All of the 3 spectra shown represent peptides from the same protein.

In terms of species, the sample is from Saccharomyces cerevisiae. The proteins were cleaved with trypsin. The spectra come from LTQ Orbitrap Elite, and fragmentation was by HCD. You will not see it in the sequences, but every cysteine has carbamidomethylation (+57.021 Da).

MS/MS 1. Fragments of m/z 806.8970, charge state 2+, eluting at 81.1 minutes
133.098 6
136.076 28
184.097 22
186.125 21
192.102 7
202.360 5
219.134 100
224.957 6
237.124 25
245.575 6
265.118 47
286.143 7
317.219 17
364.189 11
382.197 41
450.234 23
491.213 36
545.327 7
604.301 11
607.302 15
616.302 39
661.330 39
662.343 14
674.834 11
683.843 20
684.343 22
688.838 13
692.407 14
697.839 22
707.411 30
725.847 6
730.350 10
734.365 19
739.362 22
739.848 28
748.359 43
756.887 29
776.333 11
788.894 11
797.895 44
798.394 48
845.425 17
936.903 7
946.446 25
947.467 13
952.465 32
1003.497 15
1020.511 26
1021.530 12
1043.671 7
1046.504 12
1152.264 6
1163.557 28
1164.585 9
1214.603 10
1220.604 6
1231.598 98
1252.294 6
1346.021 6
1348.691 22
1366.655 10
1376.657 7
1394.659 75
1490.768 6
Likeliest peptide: YTGKPNPSTGK[Succinyl]YTV - 0.90
Peak annotations: 219.13 [y2], 382.20 [y3], 952.47 [y8], 1163.56 [y10], 1348.69 [y12], 674.83 [y12++], 265.12 [b2], 450.23 [b4], 661.33 [b6], 845.43 [b8], 1003.50 [b10], 1231.60 [b11], 616.30 [b11++], 1394.66 [b12], 697.84 [b12++], 748.36 [b13++], 364.19 [y3-H2O], 607.30 [b11-H2O++], 1376.66 [b12-H2O], 688.84 [b12-H2O++], 739.36 [b13-H2O++], 739.85 [b13-NH3++], 237.12 [a2], 1366.66 [a12], 797.90 [p-H2O++], 798.39 [p-NH3++], 186.13 [internal-GK], 136.08 [imm(Y)]

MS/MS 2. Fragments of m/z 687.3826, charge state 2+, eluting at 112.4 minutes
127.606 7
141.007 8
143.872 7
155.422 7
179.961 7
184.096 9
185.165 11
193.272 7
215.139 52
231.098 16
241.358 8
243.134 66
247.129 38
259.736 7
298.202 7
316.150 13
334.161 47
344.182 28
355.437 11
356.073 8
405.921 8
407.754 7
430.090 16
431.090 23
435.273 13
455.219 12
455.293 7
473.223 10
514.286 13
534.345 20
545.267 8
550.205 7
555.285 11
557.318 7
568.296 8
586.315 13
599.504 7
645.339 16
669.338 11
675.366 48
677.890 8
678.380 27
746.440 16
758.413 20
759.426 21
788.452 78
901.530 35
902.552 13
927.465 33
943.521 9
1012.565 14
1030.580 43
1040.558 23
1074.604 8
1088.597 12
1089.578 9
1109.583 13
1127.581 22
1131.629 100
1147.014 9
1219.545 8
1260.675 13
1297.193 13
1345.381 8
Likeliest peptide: LETELIDNSVLK - 0.99
Peak annotations: 675.37 [y6], 788.45 [y7], 901.53 [y8], 1030.58 [y9], 1131.63 [y10], 1260.68 [y11], 243.13 [b2], 344.18 [b3], 473.22 [b4], 586.32 [b5], 1012.57 [y9-H2O], 557.32 [y10-H2O++], 455.22 [b4-H2O], 568.30 [b5-H2O], 215.14 [a2], 678.38 [p-H2O++], 231.10 [internal-ET]

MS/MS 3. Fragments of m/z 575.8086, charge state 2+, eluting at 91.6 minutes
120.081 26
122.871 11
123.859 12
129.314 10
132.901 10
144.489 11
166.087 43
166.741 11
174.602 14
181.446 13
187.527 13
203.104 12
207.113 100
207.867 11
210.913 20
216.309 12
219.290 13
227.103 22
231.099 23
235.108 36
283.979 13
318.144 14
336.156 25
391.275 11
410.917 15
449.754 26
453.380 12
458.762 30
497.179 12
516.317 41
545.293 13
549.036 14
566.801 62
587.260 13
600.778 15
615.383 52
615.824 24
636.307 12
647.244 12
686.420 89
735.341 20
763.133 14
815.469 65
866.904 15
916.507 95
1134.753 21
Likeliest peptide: SFTEAVIK[Succinyl]R - 0.90
Peak annotations: 516.32 [y3], 615.38 [y4], 686.42 [y5], 815.47 [y6], 916.51 [y7], 458.76 [y7++], 235.11 [b2], 336.16 [b3], 449.75 [y7-H2O++], 318.14 [b3-H2O], 207.11 [a2], 566.80 [p-H2O++], 203.10 [internal-TE-CO], 231.10 [internal-TE], 120.08 [imm(F)]

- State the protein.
  Isocitrate dehydrogenase [NAD] subunit 2, mitochondrial (IDH2, P28241).

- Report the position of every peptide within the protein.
  YTGKPNPSTGKYTV (26-39), LETELIDNSVLK (231-242), SFTEAVIKR (360-368).

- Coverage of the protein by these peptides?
  Covered residues: 35/369 (9%).